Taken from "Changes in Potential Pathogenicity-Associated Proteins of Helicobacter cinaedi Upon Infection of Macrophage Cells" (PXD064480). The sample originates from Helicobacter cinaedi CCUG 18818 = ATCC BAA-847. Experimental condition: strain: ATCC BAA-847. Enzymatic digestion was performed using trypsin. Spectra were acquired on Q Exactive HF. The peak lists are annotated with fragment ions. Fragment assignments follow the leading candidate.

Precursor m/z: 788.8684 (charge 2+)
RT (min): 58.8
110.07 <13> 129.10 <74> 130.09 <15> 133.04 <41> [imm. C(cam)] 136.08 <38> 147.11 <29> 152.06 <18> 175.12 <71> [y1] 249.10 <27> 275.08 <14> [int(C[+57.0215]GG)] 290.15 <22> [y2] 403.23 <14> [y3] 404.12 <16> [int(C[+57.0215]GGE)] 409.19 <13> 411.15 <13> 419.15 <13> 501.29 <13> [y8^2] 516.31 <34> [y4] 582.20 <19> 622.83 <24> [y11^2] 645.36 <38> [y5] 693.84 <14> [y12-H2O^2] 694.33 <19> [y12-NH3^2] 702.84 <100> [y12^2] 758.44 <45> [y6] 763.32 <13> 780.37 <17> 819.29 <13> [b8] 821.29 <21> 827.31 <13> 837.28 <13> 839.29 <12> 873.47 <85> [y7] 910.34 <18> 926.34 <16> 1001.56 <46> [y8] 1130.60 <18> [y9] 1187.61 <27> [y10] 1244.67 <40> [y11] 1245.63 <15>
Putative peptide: GDC[+57.0215]GGEKDIELIDR
Certainty: confident
PTMs: carbamidomethylation on C3
Molecular formula: C63H105N19O26S
Theoretical neutral mass: 1575.7199 Da
Intensity explained: 63%
Bonds covered: 12 of 13
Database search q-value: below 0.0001
Neutral mass: 1575.722 Da
Residues whose order the peaks leave open: G1-D2